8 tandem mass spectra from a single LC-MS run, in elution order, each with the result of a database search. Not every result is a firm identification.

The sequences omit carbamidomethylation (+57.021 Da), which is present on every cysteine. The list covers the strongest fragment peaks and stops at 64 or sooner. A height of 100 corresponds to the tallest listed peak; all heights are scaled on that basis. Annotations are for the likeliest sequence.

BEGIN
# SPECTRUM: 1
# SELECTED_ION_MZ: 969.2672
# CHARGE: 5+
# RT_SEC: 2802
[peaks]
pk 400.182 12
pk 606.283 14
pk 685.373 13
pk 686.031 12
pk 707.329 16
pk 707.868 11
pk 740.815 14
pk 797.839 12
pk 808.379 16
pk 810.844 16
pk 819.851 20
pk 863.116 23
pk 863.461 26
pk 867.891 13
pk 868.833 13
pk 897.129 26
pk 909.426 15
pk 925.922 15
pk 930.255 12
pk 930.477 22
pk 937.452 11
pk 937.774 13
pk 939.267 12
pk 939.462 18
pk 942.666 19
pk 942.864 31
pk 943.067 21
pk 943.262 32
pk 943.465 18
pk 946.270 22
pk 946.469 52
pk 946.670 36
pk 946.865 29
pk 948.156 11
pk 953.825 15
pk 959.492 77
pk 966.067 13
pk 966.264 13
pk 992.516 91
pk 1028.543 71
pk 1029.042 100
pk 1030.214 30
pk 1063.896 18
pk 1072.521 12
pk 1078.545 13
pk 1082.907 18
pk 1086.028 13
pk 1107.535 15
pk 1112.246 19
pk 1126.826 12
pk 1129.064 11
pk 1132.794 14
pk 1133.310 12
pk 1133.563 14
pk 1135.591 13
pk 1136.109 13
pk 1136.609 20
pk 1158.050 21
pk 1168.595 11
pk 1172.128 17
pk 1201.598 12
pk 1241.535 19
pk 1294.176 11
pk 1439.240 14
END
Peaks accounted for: none
Peptide matches: no peptide assigned

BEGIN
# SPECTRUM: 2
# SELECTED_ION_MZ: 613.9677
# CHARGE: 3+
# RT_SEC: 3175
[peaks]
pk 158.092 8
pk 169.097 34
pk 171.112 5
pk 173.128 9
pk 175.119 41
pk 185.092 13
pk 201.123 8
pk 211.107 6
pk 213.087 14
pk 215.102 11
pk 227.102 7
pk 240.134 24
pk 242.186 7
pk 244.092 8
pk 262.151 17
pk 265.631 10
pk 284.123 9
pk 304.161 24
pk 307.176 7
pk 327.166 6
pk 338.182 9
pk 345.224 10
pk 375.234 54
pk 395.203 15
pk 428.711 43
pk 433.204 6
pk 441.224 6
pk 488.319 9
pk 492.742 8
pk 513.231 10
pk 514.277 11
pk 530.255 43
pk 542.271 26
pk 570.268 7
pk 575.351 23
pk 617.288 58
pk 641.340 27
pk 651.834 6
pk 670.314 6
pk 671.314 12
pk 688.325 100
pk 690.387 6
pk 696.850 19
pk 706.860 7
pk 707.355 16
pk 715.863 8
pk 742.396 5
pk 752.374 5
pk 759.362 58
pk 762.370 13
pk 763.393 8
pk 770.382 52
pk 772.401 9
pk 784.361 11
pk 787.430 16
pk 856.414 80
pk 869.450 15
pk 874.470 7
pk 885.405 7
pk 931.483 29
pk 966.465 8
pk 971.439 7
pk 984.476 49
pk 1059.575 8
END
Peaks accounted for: y(1)+ (175.119); y(2)+ (304.161); y(3)+ (433.204); y(4)+ (530.255); y(4)++ (265.631); y(5)+ (617.288); y(6)+ (688.325); y(7)+ (759.362); y(8)+ (856.414); y(8)++ (428.711); y(9)+ (971.439); b(2)+ (201.123); b(3)+ (338.182); b(4)+ (395.203); b(5)+ (542.271); b(6)+ (641.340); b(7)+ (770.382); b(8)+ (869.450); b(9)+ (984.476); b(9)++ (492.742); y(1)-NH3+ (158.092); y(4)-NH3+ (513.231); y(6)-H2O+ (670.314); b(7)-H2O+ (752.374); b(9)-H2O+ (966.465); a(2)+ (173.128); a(5)+ (514.277); int. PA (169.097); int. SP (185.092); int. DP (213.087); int. VD (215.102); int. PE (227.102); int. PAA (240.134); int. DPA (284.123); int. PAAS (327.166); int. HGFV (441.224)
Peptide matches:
1. VTHGFVEVDPAASPEER | 0.99

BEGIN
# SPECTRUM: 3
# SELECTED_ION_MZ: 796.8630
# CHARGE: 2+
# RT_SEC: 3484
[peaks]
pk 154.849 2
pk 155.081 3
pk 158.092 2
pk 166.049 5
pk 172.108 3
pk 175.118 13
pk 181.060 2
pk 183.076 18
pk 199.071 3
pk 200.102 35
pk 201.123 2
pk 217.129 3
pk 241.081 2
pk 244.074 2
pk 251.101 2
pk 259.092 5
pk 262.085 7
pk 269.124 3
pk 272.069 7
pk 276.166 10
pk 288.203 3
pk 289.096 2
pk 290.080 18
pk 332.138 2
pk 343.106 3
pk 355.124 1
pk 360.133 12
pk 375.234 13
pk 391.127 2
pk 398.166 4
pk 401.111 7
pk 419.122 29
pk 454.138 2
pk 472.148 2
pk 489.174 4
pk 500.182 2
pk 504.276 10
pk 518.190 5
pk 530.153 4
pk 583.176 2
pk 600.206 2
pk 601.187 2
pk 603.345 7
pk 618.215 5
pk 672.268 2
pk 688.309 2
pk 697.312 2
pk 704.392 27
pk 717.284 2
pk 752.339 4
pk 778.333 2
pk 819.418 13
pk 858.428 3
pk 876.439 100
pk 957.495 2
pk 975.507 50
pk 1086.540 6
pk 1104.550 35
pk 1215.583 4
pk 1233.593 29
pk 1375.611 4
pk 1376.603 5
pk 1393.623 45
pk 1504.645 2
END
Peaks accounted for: y(1)+ (175.118); y(2)+ (288.203); y(3)+ (375.234); y(4)+ (504.276); y(5)+ (603.345); y(6)+ (704.392); y(7)+ (819.418); y(8)+ (876.439); y(9)+ (975.507); y(10)+ (1104.550); y(11)+ (1233.593); y(12)+ (1393.623); y(12)++ (697.312); b(2)+ (200.102); b(3)+ (360.133); b(4)+ (489.174); b(5)+ (618.215); b(6)+ (717.284); y(1)-NH3+ (158.092); y(8)-H2O+ (858.428); y(9)-H2O+ (957.495); y(10)-H2O+ (1086.540); y(11)-H2O+ (1215.583); y(12)-H2O+ (1375.611); y(12)-NH3+ (1376.603); y(12)-H2O++ (688.309); y(13)-NH3+ (1504.645); y(13)-H2O++ (752.339); b(2)-NH3+ (183.076); b(3)-NH3+ (343.106); b(4)-NH3+ (472.148); b(5)-H2O+ (600.206); b(5)-NH3+ (601.187); a(2)+ (172.108); a(3)+ (332.138); int. TV (201.123); int. EE-H2O (241.081); int. EE (259.092); int. CE-CO (262.085); int. CE-H2O (272.069); int. QC (289.096); int. CE (290.080); int. CEE-H2O (401.111); int. CEE (419.122); int. CEEV (518.190)
Peptide matches:
1. AQCEEVGDTVESLR | 0.99

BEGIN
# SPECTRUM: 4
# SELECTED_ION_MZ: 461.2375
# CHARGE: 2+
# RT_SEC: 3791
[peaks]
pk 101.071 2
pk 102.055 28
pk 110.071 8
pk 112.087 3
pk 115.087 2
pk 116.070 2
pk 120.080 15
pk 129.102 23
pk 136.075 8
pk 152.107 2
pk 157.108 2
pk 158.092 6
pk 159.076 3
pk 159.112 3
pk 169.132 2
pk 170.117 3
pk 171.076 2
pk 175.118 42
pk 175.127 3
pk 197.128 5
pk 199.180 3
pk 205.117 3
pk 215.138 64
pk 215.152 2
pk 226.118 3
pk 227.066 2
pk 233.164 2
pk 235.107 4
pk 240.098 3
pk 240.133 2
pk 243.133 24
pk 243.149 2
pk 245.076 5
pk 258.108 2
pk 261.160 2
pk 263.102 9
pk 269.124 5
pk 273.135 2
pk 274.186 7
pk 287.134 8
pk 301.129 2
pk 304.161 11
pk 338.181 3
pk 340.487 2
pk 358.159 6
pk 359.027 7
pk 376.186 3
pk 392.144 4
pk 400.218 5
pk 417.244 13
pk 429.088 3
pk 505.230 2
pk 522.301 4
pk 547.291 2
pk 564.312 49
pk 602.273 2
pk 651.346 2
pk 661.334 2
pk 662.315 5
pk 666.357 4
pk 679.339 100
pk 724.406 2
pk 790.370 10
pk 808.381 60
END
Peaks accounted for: y(1)+ (175.118); y(2)+ (304.161); y(3)+ (417.244); y(4)+ (564.312); y(5)+ (679.339); y(6)+ (808.381); b(2)+ (243.133); b(3)+ (358.159); b(4)+ (505.230); y(1)-H2O+ (157.108); y(1)-NH3+ (158.092); y(2)-NH3+ (287.134); y(3)-NH3+ (400.218); y(4)-NH3+ (547.291); y(5)-H2O+ (661.334); y(5)-NH3+ (662.315); y(6)-H2O+ (790.370); a(2)+ (215.138); int. ED-H2O (227.066); int. FL-CO (233.164); int. DF-CO (235.107); int. ED (245.076); int. FL (261.160); int. DF (263.102); int. DFL (376.186); int. EDF (392.144); imm. E (102.055); imm. R-NH3 (112.087); imm. F (120.080)
Peptide matches:
1. IEDFLER | 0.95

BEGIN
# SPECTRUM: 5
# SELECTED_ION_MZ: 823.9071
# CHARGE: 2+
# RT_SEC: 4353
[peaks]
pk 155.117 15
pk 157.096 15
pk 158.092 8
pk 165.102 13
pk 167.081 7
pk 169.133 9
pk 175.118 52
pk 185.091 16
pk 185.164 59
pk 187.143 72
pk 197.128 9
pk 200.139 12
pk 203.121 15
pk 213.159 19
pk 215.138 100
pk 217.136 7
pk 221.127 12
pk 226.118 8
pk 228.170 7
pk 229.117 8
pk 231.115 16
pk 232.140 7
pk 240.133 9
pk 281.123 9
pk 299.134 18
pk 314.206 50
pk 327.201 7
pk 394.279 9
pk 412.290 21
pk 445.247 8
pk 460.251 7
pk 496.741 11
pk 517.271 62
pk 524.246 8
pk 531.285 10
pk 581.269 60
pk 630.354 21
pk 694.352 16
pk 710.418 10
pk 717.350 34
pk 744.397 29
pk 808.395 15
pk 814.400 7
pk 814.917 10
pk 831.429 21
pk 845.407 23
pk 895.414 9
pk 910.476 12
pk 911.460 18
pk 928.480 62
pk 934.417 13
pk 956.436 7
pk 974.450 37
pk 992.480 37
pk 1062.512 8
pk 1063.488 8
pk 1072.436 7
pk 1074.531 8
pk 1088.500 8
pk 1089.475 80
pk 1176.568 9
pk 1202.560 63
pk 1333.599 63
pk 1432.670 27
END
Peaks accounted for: y(1)+ (175.118); y(4)+ (531.285); y(6)+ (717.350); y(7)+ (845.407); y(8)+ (974.450); y(9)+ (1089.475); y(10)+ (1202.560); y(11)+ (1333.599); y(12)+ (1432.670); b(2)+ (215.138); b(3)+ (314.206); b(4)+ (445.247); y(1)-NH3+ (158.092); y(8)-H2O+ (956.436); b(2)-H2O+ (197.128); a(2)+ (187.143); int. LV-CO (185.164); int. VM-CO (203.121); int. LV (213.159); int. LD (229.117); int. VM (231.115)
Peptide matches:
1. TLVMLDEQGEQLDR | 0.99

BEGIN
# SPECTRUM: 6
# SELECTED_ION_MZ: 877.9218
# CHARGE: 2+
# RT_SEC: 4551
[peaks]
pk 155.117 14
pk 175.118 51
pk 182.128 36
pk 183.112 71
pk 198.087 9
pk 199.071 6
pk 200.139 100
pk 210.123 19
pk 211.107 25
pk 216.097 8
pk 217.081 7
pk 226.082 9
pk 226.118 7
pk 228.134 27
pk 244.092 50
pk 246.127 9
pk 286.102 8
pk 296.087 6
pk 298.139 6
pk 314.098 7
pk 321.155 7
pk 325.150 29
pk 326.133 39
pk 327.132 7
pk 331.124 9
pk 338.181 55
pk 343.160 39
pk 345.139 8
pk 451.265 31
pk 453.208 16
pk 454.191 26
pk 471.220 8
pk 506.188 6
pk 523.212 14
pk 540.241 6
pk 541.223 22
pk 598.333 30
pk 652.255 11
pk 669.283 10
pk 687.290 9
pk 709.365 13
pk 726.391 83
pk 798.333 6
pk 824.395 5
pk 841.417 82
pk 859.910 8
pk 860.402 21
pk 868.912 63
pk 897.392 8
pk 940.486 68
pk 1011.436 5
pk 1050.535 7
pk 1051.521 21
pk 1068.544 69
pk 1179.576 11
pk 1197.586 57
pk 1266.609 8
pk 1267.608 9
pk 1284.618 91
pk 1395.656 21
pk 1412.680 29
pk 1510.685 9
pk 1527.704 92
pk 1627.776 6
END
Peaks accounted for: y(1)+ (175.118); y(2)+ (338.181); y(3)+ (451.265); y(4)+ (598.333); y(5)+ (726.391); y(6)+ (841.417); y(7)+ (940.486); y(8)+ (1068.544); y(9)+ (1197.586); y(10)+ (1284.618); y(11)+ (1412.680); y(12)+ (1527.704); b(2)+ (228.134); b(3)+ (343.160); b(4)+ (471.220); b(6)+ (687.290); y(2)-NH3+ (321.155); y(5)-NH3+ (709.365); y(6)-NH3+ (824.395); y(8)-H2O+ (1050.535); y(8)-NH3+ (1051.521); y(9)-H2O+ (1179.576); y(10)-H2O+ (1266.609); y(11)-NH3+ (1395.656); y(12)-NH3+ (1510.685); b(2)-H2O+ (210.123); b(2)-NH3+ (211.107); b(3)-H2O+ (325.150); b(3)-NH3+ (326.133); b(4)-H2O+ (453.208); b(4)-NH3+ (454.191); b(5)-H2O+ (540.241); b(5)-NH3+ (541.223); b(6)-H2O+ (669.283); b(8)-NH3+ (897.392); b(9)-H2O+ (1011.436); a(2)+ (200.139); precursor-H2O++ (868.912); int. QS-H2O (198.087); int. SE-H2O (199.071); int. QS (216.097); int. SE (217.081); int. DQ (244.092); int. QSE-H2O (327.132); int. DQS (331.124); int. QSE (345.139); y(10)-H2O+ isotope (1267.608)
Peptide matches:
1. QVDQSEQVDQFLYR | 0.99

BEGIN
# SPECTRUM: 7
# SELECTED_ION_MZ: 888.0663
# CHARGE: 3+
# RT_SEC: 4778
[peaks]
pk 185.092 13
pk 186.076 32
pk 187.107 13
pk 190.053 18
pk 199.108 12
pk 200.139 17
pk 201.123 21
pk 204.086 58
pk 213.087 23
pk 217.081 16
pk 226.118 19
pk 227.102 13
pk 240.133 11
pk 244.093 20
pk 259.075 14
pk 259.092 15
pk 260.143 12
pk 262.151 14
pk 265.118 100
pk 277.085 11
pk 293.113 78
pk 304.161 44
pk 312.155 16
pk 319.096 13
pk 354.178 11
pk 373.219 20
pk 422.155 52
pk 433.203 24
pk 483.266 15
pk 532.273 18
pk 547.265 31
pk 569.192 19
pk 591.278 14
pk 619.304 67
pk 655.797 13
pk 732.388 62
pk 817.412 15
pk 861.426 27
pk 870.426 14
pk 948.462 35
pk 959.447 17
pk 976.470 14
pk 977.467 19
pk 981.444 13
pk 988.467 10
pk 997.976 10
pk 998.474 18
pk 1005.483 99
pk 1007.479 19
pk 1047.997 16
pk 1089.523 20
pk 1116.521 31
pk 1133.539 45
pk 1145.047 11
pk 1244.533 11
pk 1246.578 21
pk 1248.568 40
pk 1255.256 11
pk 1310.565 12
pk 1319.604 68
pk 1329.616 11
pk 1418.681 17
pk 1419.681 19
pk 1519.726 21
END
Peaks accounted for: none
Peptide matches: unassigned

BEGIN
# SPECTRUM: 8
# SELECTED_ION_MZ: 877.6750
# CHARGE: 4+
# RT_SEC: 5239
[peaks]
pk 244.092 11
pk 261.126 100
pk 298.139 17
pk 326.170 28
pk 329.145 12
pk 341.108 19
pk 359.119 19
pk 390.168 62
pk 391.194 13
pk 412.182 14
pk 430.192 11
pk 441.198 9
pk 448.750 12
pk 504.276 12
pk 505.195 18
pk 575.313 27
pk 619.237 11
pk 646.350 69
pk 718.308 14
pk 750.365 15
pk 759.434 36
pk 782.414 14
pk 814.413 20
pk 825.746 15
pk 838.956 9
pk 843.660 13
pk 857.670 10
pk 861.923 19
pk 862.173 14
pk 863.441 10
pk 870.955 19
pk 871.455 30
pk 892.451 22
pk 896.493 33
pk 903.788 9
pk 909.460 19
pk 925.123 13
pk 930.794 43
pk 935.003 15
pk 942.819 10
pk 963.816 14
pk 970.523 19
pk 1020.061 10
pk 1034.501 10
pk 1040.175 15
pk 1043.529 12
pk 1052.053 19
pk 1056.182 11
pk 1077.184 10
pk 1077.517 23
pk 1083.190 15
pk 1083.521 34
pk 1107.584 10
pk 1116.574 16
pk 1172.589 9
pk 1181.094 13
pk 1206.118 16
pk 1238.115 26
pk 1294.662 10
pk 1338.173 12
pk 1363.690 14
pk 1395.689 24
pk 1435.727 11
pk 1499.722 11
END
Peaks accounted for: y(3)+ (391.194); y(4)+ (504.276); y(5)+ (575.313); y(6)+ (646.350); y(7)+ (759.434); y(8)+ (896.493); y(8)++ (448.750); y(9)+ (1043.529); y(13)+ (1499.722); y(13)++ (750.365); y(14)++ (814.413); y(15)++ (870.955); y(16)++ (935.003); y(17)++ (970.523); y(18)++ (1052.053); y(19)++ (1116.574); y(20)++ (1181.094); y(21)++ (1238.115); y(21)+++ (825.746); y(22)++ (1294.662); y(22)+++ (863.441); y(23)++ (1338.173); y(23)+++ (892.451); y(24)++ (1395.689); y(24)+++ (930.794); y(25)+++ (963.816); y(27)+++ (1040.175); y(28)+++ (1083.190); b(2)+ (261.126); b(3)+ (390.168); b(4)+ (505.195); b(5)+ (619.237); b(6)+ (718.308); y(10)-CH4SO+ (1107.584); y(13)-CH4SO+ (1435.727); y(14)-CH4SO++ (782.414); y(15)-CH4SO++ (838.956); y(20)-NH3++ (1172.589); y(21)-CH4SO++ (1206.118); y(24)-CH4SO++ (1363.690); b(3)-CH4SO+ (326.170); b(4)-CH4SO+ (441.198); int. NE (244.092); int. DNV (329.145); int. EDN-H2O (341.108); int. EDN (359.119); int. DSLN (430.192); y(15)++ isotope (871.455); y(28)+++ isotope (1083.521)
Peptide matches:
1. M[Oxidation]LEDNVDSLNEEYAKLKAQEQM[Oxidation]HLAALSER | 0.99

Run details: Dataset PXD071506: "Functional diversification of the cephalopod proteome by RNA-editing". The study's record names Homo sapiens and Doryteuthis pealeii. The protease here was trypsin. Tandem mass spectra were obtained on Orbitrap Exploris 480 by means of HCD fragmentation.